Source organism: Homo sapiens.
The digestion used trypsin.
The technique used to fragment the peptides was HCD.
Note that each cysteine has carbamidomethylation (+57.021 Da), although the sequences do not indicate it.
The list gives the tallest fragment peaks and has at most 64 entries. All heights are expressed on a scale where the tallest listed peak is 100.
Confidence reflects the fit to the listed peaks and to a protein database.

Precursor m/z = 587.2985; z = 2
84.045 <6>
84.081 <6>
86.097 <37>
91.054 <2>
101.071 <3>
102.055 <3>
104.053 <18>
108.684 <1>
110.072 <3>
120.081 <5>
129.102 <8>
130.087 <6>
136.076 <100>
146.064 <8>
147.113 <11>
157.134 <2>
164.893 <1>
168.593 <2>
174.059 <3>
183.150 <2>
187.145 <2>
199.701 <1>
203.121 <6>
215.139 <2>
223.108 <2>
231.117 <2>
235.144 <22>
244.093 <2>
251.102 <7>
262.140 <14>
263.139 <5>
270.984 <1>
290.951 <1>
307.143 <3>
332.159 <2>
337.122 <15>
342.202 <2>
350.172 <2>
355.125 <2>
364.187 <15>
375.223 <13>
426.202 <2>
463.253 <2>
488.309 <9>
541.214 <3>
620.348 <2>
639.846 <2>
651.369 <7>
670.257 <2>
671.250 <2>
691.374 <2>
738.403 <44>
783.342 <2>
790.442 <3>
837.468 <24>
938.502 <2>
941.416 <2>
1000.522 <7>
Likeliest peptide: [+42.0106]-MYVSYLLDK
Conf.: very strong
PTMs: acetylation on the N-terminus; Chemical formula: C55H84N10O16S; Calculated monoisotopic mass: 1172.5787 Da; Matched intensity: 84%; Bonds covered: 8 of 8; Source protein: Homeobox protein CDX-2 (CDX2, Q99626); Location: 1-9; Species: Homo sapiens
Interpreted peaks:
84.081  Imm-K-NH3
86.097  Imm-L/I
104.053  Imm-M
129.102  y1-H2O
130.087  y1-NH3
136.076  Imm-Y
146.064  a1
147.113  y1
174.059  b1
223.108  internal SY-CO
235.144  internal YV-CO
251.102  internal SY
262.140  y2
263.139  internal YV
332.159  internal YVS-H2O
337.122  b2
342.202  internal LLD
350.172  internal YVS
364.187  internal SYL
375.223  y3
463.253  internal VSYL
488.309  y4
651.369  y5
738.403  y6
837.468  y7
1000.522  y8